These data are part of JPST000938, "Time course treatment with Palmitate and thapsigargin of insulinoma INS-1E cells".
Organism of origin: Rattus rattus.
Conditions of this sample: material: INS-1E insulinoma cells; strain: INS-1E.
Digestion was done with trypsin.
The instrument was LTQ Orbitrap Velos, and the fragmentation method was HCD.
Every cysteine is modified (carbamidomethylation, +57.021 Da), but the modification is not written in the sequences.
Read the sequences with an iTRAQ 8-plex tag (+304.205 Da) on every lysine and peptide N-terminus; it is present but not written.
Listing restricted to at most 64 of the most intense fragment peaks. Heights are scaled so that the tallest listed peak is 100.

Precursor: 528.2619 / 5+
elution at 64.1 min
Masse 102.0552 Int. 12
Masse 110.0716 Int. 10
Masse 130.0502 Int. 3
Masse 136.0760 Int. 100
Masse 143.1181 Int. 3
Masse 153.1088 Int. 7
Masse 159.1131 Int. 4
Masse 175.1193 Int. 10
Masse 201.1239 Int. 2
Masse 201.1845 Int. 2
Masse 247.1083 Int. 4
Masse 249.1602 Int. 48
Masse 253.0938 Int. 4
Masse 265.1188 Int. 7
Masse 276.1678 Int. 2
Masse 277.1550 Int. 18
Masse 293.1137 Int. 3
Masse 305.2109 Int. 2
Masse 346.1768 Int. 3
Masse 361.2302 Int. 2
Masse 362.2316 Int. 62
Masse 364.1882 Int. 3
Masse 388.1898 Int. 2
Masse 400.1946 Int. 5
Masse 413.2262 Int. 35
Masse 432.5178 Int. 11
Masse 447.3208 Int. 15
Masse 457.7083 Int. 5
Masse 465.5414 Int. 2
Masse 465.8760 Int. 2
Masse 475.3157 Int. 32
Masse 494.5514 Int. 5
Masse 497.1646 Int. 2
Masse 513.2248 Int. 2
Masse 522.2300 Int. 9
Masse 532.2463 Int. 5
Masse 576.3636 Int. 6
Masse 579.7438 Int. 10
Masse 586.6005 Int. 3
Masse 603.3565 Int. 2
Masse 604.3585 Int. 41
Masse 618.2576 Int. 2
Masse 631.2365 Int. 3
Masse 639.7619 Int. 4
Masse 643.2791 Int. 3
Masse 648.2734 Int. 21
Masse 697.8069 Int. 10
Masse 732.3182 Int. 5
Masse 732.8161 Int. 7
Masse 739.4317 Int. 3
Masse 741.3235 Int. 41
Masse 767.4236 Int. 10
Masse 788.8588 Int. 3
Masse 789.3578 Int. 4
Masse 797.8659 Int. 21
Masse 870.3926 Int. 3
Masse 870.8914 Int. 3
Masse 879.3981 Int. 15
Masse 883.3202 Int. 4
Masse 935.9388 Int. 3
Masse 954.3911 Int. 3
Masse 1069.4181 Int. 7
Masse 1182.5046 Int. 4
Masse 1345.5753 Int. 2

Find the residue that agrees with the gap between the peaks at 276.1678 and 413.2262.
Spacing 137.0584 -> histidine (H), residue mass 137.0589.

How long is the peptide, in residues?
Number of residues: 19.

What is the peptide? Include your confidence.
GLEYLYLSVHDEDRDDHTR (prob. 99%)

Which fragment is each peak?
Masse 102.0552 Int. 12 immonium E
Masse 110.0716 Int. 10 immonium H
Masse 130.0502 Int. 3 unassigned
Masse 136.0760 Int. 100 immonium Y
Masse 143.1181 Int. 3 unassigned
Masse 153.1088 Int. 7 unassigned
Masse 159.1131 Int. 4 unassigned
Masse 175.1193 Int. 10 y1
Masse 201.1239 Int. 2 int. LS
Masse 201.1845 Int. 2 unassigned
Masse 247.1083 Int. 4 unassigned
Masse 249.1602 Int. 48 int. YL-CO
Masse 253.0938 Int. 4 int. HD
Masse 265.1188 Int. 7 int. EY-CO
Masse 276.1678 Int. 2 y2
Masse 277.1550 Int. 18 int. YL
Masse 293.1137 Int. 3 int. EY
Masse 305.2109 Int. 2 tag ion
Masse 346.1768 Int. 3 int. YLS-H2O
Masse 361.2302 Int. 2 unassigned
Masse 362.2316 Int. 62 b1
Masse 364.1882 Int. 3 int. YLS
Masse 388.1898 Int. 2 unassigned
Masse 400.1946 Int. 5 y6++
Masse 413.2262 Int. 35 y3
Masse 432.5178 Int. 11 y10+++
Masse 447.3208 Int. 15 a2
Masse 457.7083 Int. 5 y7++
Masse 465.5414 Int. 2 y11+++
Masse 465.8760 Int. 2 y11+++ isotope
Masse 475.3157 Int. 32 b2
Masse 494.5514 Int. 5 y12+++
Masse 497.1646 Int. 2 int. HDED
Masse 513.2248 Int. 2 y8-H2O++
Masse 522.2300 Int. 9 y8++
Masse 532.2463 Int. 5 y13+++
Masse 576.3636 Int. 6 a3
Masse 579.7438 Int. 10 y9++
Masse 586.6005 Int. 3 y14+++
Masse 603.3565 Int. 2 unassigned
Masse 604.3585 Int. 41 b3
Masse 618.2576 Int. 2 unassigned
Masse 631.2365 Int. 3 unassigned
Masse 639.7619 Int. 4 y10-NH3++
Masse 643.2791 Int. 3 y5
Masse 648.2734 Int. 21 y10++
Masse 697.8069 Int. 10 y11++
Masse 732.3182 Int. 5 y12-H2O++
Masse 732.8161 Int. 7 y12-NH3++
Masse 739.4317 Int. 3 a4
Masse 741.3235 Int. 41 y12++
Masse 767.4236 Int. 10 b4
Masse 788.8588 Int. 3 y13-H2O++
Masse 789.3578 Int. 4 y13-NH3++
Masse 797.8659 Int. 21 y13++
Masse 870.3926 Int. 3 y14-H2O++
Masse 870.8914 Int. 3 y14-NH3++
Masse 879.3981 Int. 15 y14++
Masse 883.3202 Int. 4 unassigned
Masse 935.9388 Int. 3 y15++
Masse 954.3911 Int. 3 unassigned
Masse 1069.4181 Int. 7 unassigned
Masse 1182.5046 Int. 4 unassigned
Masse 1345.5753 Int. 2 unassigned

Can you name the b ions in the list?
b1, b2, b3 and b4.